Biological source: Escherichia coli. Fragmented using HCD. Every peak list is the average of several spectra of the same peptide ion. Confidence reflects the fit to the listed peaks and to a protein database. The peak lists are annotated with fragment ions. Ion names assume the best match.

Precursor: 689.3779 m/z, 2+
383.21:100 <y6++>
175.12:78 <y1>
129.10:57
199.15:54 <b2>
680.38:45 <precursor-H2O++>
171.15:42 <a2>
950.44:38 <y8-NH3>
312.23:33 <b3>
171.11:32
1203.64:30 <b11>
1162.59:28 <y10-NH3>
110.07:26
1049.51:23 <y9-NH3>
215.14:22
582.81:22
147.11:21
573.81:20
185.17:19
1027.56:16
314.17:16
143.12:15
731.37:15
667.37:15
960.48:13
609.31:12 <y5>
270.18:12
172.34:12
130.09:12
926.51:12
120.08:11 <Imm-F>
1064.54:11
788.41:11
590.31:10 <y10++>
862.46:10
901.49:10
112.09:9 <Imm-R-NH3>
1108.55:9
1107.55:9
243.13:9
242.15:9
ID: VVLVSDRFTGER, 0.90
PTMs: none
Formula: C60H100N18O19
Monoisotopic mass: 1376.7412 Da
Explained intensity: 54%
Cleavages seen: 5 of 11
Protein match: DNA-binding transcriptional regulator BolA (bolA, P0ABE2)
Position in protein: 41-52
Species: Escherichia coli